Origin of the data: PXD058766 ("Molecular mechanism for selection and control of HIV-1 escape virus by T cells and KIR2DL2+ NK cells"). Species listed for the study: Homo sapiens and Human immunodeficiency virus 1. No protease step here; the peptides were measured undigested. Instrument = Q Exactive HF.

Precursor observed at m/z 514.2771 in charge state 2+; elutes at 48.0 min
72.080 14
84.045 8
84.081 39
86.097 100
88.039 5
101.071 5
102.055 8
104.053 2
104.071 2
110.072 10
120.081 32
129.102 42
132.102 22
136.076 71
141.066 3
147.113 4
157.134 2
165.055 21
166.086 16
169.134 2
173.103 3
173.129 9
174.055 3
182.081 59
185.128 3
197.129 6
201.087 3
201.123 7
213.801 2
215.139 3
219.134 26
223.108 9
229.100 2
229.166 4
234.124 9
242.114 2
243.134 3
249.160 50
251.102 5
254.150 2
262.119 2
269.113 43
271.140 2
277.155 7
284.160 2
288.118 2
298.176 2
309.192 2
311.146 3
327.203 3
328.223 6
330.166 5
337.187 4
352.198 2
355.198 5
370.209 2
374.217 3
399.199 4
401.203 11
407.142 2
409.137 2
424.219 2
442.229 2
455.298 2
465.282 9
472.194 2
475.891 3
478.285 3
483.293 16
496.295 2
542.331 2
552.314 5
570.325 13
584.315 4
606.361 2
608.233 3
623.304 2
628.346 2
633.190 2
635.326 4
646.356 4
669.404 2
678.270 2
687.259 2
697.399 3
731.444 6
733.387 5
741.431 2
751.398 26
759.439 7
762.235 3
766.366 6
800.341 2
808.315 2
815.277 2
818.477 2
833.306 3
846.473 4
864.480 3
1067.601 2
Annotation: 182.081 y1, 269.113 y2, 623.304 y6, 751.398 y7, 864.480 y8, 277.155 b2, 646.356 b6, 759.439 b7, 846.473 b8, 251.102 y2-H2O, 733.387 y7-H2O, 628.346 b6-H2O, 741.431 b7-H2O, 249.160 a2, 731.444 a7, 818.477 a8, 173.129 SL-CO internal, 201.123 SL internal, 242.114 GPS internal, 298.176 PSL internal, 355.198 GPSL internal, 370.209 KGPS internal, 84.081 immonium K-NH3, 86.097 immonium L/I, 136.076 immonium Y
Best candidate: YIKGPSLSY [near certain, 99%]
PTMs: none; Error: +1.0 ppm; Share of listed intensity explained: 52%; Backbone bonds with an ion: 6 of 8; Species: Homo sapiens; Order taken from the database: G4-S6